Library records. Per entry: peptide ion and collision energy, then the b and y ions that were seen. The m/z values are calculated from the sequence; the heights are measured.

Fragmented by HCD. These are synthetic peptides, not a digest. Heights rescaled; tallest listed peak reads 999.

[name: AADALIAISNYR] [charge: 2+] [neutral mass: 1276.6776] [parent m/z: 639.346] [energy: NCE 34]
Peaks
{"mz": 143.08, "i": 124} <b2>
{"mz": 175.12, "i": 74} <y1>
{"mz": 258.11, "i": 525} <b3>
{"mz": 329.15, "i": 371} <b4>
{"mz": 338.18, "i": 38} <y2>
{"mz": 442.23, "i": 253} <b5>
{"mz": 452.23, "i": 71} <y3>
{"mz": 539.26, "i": 277} <y4>
{"mz": 555.31, "i": 51} <b6>
{"mz": 626.35, "i": 32} <b7>
{"mz": 652.34, "i": 353} <y5>
{"mz": 723.38, "i": 999} <y6>
{"mz": 836.46, "i": 850} <y7>
{"mz": 949.55, "i": 249} <y8>
{"mz": 1020.58, "i": 65} <y9>
{"mz": 1135.61, "i": 61} <y10>
//

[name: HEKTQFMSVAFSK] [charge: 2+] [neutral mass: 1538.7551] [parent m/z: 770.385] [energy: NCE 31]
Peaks
{"mz": 147.11, "i": 72} <y1>
{"mz": 234.14, "i": 144} <y2>
{"mz": 267.11, "i": 350} <b2>
{"mz": 381.21, "i": 113} <y3>
{"mz": 395.20, "i": 29} <b3>
{"mz": 452.25, "i": 104} <y4>
{"mz": 580.28, "i": 23} <b10++>
{"mz": 624.31, "i": 32} <b5>
{"mz": 637.33, "i": 33} <y11++>
{"mz": 638.35, "i": 63} <y6>
{"mz": 697.33, "i": 30} <b12++>
{"mz": 701.86, "i": 27} <y12++>
{"mz": 769.39, "i": 50} <y7>
{"mz": 771.38, "i": 999} <b6>
{"mz": 902.42, "i": 20} <b7>
{"mz": 916.46, "i": 59} <y8>
{"mz": 1044.52, "i": 26} <y9>
{"mz": 1088.52, "i": 36} <b9>
{"mz": 1145.57, "i": 101} <y10>
{"mz": 1159.56, "i": 49} <b10>
{"mz": 1273.66, "i": 132} <y11>
{"mz": 1306.62, "i": 46} <b11>
{"mz": 1393.66, "i": 18} <b12>
{"mz": 1402.70, "i": 38} <y12>
//

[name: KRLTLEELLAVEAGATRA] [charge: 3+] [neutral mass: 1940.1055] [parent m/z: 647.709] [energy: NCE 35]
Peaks
{"mz": 246.16, "i": 33} <y2>
{"mz": 285.20, "i": 31} <b2>
{"mz": 347.20, "i": 102} <y3>
{"mz": 371.23, "i": 47} <b6++>
{"mz": 398.29, "i": 30} <b3>
{"mz": 418.24, "i": 155} <y4>
{"mz": 435.76, "i": 240} <b7++>
{"mz": 475.26, "i": 797} <y5>
{"mz": 492.30, "i": 367} <b8++>
{"mz": 499.34, "i": 38} <b4>
{"mz": 546.30, "i": 980} <y6>
{"mz": 548.84, "i": 234} <b9++>
{"mz": 584.36, "i": 238} <b10++>
{"mz": 612.42, "i": 80} <b5>
{"mz": 633.89, "i": 58} <b11++>
{"mz": 675.34, "i": 999} <y7>
{"mz": 698.41, "i": 43} <b12++>
{"mz": 741.46, "i": 154} <b6>
{"mz": 774.41, "i": 759} <y8>
{"mz": 845.45, "i": 811} <y9>
{"mz": 870.50, "i": 408} <b7>
{"mz": 958.53, "i": 215} <y10>
{"mz": 983.59, "i": 387} <b8>
{"mz": 1096.67, "i": 134} <b9>
{"mz": 1167.71, "i": 191} <b10>
//

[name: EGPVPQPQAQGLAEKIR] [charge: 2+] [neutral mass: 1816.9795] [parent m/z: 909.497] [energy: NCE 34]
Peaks
{"mz": 175.12, "i": 110} <y1>
{"mz": 187.07, "i": 34} <b2>
{"mz": 284.12, "i": 139} <b3>
{"mz": 288.20, "i": 36} <y2>
{"mz": 383.19, "i": 58} <b4>
{"mz": 416.30, "i": 86} <y3>
{"mz": 480.25, "i": 19} <b5>
{"mz": 545.34, "i": 30} <y4>
{"mz": 557.32, "i": 38} <y10++>
{"mz": 605.85, "i": 405} <y11++>
{"mz": 608.30, "i": 46} <b6>
{"mz": 616.38, "i": 56} <y5>
{"mz": 718.40, "i": 145} <y13++>
{"mz": 729.46, "i": 39} <y6>
{"mz": 786.48, "i": 133} <y7>
{"mz": 914.54, "i": 130} <y8>
{"mz": 985.58, "i": 170} <y9>
{"mz": 1113.64, "i": 64} <y10>
{"mz": 1210.69, "i": 999} <y11>
{"mz": 1338.75, "i": 54} <y12>
{"mz": 1435.80, "i": 767} <y13>
//

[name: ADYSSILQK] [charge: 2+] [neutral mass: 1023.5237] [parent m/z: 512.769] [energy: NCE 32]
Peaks
{"mz": 147.11, "i": 154} <y1>
{"mz": 187.07, "i": 384} <b2>
{"mz": 275.17, "i": 244} <y2>
{"mz": 338.21, "i": 6} <y6++>
{"mz": 350.13, "i": 59} <b3>
{"mz": 388.26, "i": 345} <y3>
{"mz": 419.74, "i": 71} <y7++>
{"mz": 437.17, "i": 23} <b4>
{"mz": 501.34, "i": 115} <y4>
{"mz": 524.20, "i": 6} <b5>
{"mz": 588.37, "i": 522} <y5>
{"mz": 637.28, "i": 8} <b6>
{"mz": 675.40, "i": 999} <y6>
{"mz": 750.37, "i": 6} <b7>
{"mz": 838.47, "i": 571} <y7>
{"mz": 953.49, "i": 148} <y8>
//

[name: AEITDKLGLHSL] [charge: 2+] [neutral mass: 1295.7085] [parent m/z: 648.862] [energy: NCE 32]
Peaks
{"mz": 110.07, "i": 422} <immonium H>
{"mz": 132.10, "i": 330} <y1>
{"mz": 201.09, "i": 999} <b2>
{"mz": 219.13, "i": 242} <y2>
{"mz": 314.17, "i": 177} <b3>
{"mz": 356.19, "i": 418} <y3>
{"mz": 492.28, "i": 200} <y9++>
{"mz": 526.30, "i": 388} <y5>
{"mz": 530.25, "i": 82} <b5>
{"mz": 539.80, "i": 245} <b10++>
{"mz": 548.82, "i": 258} <y10++>
{"mz": 583.31, "i": 248} <b11++>
{"mz": 639.38, "i": 315} <y6>
{"mz": 767.48, "i": 219} <y7>
{"mz": 771.42, "i": 97} <b7>
{"mz": 828.45, "i": 129} <b8>
{"mz": 882.50, "i": 386} <y8>
{"mz": 941.53, "i": 274} <b9>
{"mz": 983.55, "i": 859} <y9>
{"mz": 1078.59, "i": 110} <b10>
{"mz": 1096.64, "i": 353} <y10>
//

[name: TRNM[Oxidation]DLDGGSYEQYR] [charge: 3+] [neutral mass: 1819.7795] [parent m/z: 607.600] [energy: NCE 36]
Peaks
{"mz": 175.12, "i": 335} <y1>
{"mz": 258.16, "i": 92} <b2>
{"mz": 260.12, "i": 109} <b4++>
{"mz": 317.63, "i": 266} <b5++>
{"mz": 338.18, "i": 231} <y2>
{"mz": 372.20, "i": 115} <b3>
{"mz": 379.68, "i": 63} <y5++>
{"mz": 466.24, "i": 537} <y3>
{"mz": 519.23, "i": 110} <b4>
{"mz": 595.28, "i": 999} <y4>
{"mz": 634.26, "i": 945} <b5>
{"mz": 742.31, "i": 21} <b13++>
{"mz": 747.35, "i": 145} <b6>
{"mz": 758.35, "i": 619} <y5>
{"mz": 845.38, "i": 339} <y6>
{"mz": 862.37, "i": 163} <b7>
{"mz": 902.40, "i": 205} <y7>
{"mz": 919.39, "i": 50} <b8>
{"mz": 959.42, "i": 493} <y8>
{"mz": 976.42, "i": 83} <b9>
{"mz": 1063.45, "i": 64} <b10>
{"mz": 1074.45, "i": 365} <y9>
//

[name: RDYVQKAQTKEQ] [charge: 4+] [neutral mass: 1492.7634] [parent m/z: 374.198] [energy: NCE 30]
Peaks
{"mz": 147.08, "i": 514} <y1>
{"mz": 272.14, "i": 948} <b2>
{"mz": 276.12, "i": 31} <y2>
{"mz": 404.21, "i": 75} <y3>
{"mz": 416.73, "i": 67} <y7++>
{"mz": 431.23, "i": 25} <b7++>
{"mz": 435.20, "i": 999} <b3>
{"mz": 480.76, "i": 72} <y8++>
{"mz": 495.26, "i": 25} <b8++>
{"mz": 505.26, "i": 126} <y4>
{"mz": 530.29, "i": 26} <y9++>
{"mz": 534.27, "i": 56} <b4>
{"mz": 633.32, "i": 44} <y5>
{"mz": 662.33, "i": 28} <b5>
{"mz": 704.36, "i": 138} <y6>
{"mz": 832.45, "i": 22} <y7>
//

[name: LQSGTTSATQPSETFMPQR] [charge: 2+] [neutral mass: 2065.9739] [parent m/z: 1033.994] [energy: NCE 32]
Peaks
{"mz": 242.15, "i": 132} <b2>
{"mz": 400.23, "i": 275} <y3>
{"mz": 531.27, "i": 60} <y4>
{"mz": 779.39, "i": 60} <y6>
{"mz": 908.43, "i": 41} <y7>
{"mz": 1092.51, "i": 999} <y9>
{"mz": 1220.57, "i": 169} <y10>
{"mz": 1321.62, "i": 244} <y11>
{"mz": 1392.66, "i": 173} <y12>
{"mz": 1479.69, "i": 306} <y13>
{"mz": 1580.74, "i": 63} <y14>
{"mz": 1825.84, "i": 57} <y17>
//

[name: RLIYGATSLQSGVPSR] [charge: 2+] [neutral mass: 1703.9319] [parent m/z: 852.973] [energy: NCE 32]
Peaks
{"mz": 175.12, "i": 832} <y1>
{"mz": 262.15, "i": 213} <y2>
{"mz": 270.19, "i": 122} <b2>
{"mz": 359.20, "i": 665} <y3>
{"mz": 383.28, "i": 220} <b3>
{"mz": 515.29, "i": 209} <y5>
{"mz": 552.31, "i": 87} <b10++>
{"mz": 775.45, "i": 101} <b7>
{"mz": 862.48, "i": 281} <b8>
{"mz": 930.50, "i": 193} <y9>
{"mz": 975.56, "i": 268} <b9>
{"mz": 1031.55, "i": 243} <y10>
{"mz": 1102.59, "i": 221} <y11>
{"mz": 1103.62, "i": 227} <b10>
{"mz": 1159.61, "i": 495} <y12>
{"mz": 1190.65, "i": 91} <b11>
{"mz": 1247.67, "i": 365} <b12>
{"mz": 1322.67, "i": 501} <y13>
{"mz": 1346.74, "i": 999} <b13>
{"mz": 1435.75, "i": 404} <y14>
{"mz": 1530.83, "i": 244} <b15>
{"mz": 1548.84, "i": 671} <y15>
//

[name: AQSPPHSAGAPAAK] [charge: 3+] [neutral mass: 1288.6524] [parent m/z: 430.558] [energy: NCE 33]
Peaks
{"mz": 147.11, "i": 271} <y1>
{"mz": 200.10, "i": 537} <b2>
{"mz": 218.15, "i": 253} <y2>
{"mz": 287.14, "i": 99} <b3>
{"mz": 289.19, "i": 59} <y3>
{"mz": 386.24, "i": 358} <y4>
{"mz": 405.22, "i": 394} <y9++>
{"mz": 453.74, "i": 520} <y10++>
{"mz": 457.28, "i": 50} <y5>
{"mz": 502.27, "i": 999} <y11++>
{"mz": 514.30, "i": 194} <y6>
{"mz": 545.79, "i": 415} <y12++>
{"mz": 585.34, "i": 213} <y7>
{"mz": 618.30, "i": 125} <b6>
{"mz": 672.37, "i": 512} <y8>
{"mz": 705.33, "i": 92} <b7>
{"mz": 809.43, "i": 293} <y9>
{"mz": 906.48, "i": 691} <y10>
//

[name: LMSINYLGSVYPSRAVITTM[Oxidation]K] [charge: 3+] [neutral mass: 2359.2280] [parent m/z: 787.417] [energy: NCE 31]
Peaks
{"mz": 147.11, "i": 161} <y1>
{"mz": 245.13, "i": 680} <b2>
{"mz": 294.15, "i": 233} <y2>
{"mz": 332.16, "i": 585} <b3>
{"mz": 395.20, "i": 173} <y3>
{"mz": 445.25, "i": 24} <b4>
{"mz": 496.24, "i": 507} <y4>
{"mz": 559.29, "i": 35} <b5>
{"mz": 560.31, "i": 179} <y10++>
{"mz": 641.84, "i": 162} <y11++>
{"mz": 691.38, "i": 86} <y12++>
{"mz": 708.40, "i": 31} <y6>
{"mz": 734.90, "i": 108} <y13++>
{"mz": 763.41, "i": 999} <y14++>
{"mz": 779.43, "i": 63} <y7>
{"mz": 819.95, "i": 791} <y15++>
{"mz": 901.48, "i": 367} <y16++>
{"mz": 958.50, "i": 579} <y17++>
{"mz": 983.53, "i": 121} <b18++>
{"mz": 1015.04, "i": 58} <y18++>
{"mz": 1058.56, "i": 489} <y19++>
{"mz": 1119.62, "i": 372} <y10>
{"mz": 1124.08, "i": 34} <y20++>
{"mz": 1282.68, "i": 170} <y11>
{"mz": 1525.80, "i": 104} <y14>
{"mz": 1638.89, "i": 26} <y15>
//

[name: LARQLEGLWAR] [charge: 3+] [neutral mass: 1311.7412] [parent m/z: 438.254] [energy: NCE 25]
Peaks
{"mz": 175.12, "i": 96} <y1>
{"mz": 185.13, "i": 36} <b2>
{"mz": 216.62, "i": 74} <y3++>
{"mz": 235.15, "i": 39} <b4++>
{"mz": 246.16, "i": 200} <y2>
{"mz": 273.16, "i": 54} <y4++>
{"mz": 291.69, "i": 59} <b5++>
{"mz": 301.67, "i": 9} <y5++>
{"mz": 341.23, "i": 37} <b3>
{"mz": 356.21, "i": 113} <b6++>
{"mz": 384.72, "i": 75} <b7++>
{"mz": 422.74, "i": 2} <y7++>
{"mz": 432.24, "i": 999} <y3>
{"mz": 441.26, "i": 13} <b8++>
{"mz": 469.29, "i": 168} <b4>
{"mz": 534.30, "i": 10} <b9++>
{"mz": 545.32, "i": 125} <y4>
{"mz": 564.82, "i": 216} <y9++>
{"mz": 569.82, "i": 3} <b10++>
{"mz": 582.37, "i": 248} <b5>
{"mz": 600.34, "i": 504} <y10++>
{"mz": 602.34, "i": 908} <y5>
{"mz": 711.41, "i": 155} <b6>
{"mz": 731.38, "i": 162} <y6>
{"mz": 768.44, "i": 389} <b7>
{"mz": 844.47, "i": 7} <y7>
{"mz": 881.52, "i": 95} <b8>
{"mz": 972.53, "i": 3} <y8>
//

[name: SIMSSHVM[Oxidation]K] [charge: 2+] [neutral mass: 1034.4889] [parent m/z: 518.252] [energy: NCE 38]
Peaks
{"mz": 147.11, "i": 546} <y1>
{"mz": 201.12, "i": 999} <b2>
{"mz": 294.15, "i": 486} <y2>
{"mz": 393.22, "i": 264} <y3>
{"mz": 419.20, "i": 85} <b4>
{"mz": 506.23, "i": 99} <b5>
{"mz": 530.28, "i": 221} <y4>
{"mz": 617.31, "i": 201} <y5>
{"mz": 643.29, "i": 101} <b6>
{"mz": 704.34, "i": 601} <y6>
{"mz": 835.38, "i": 714} <y7>
//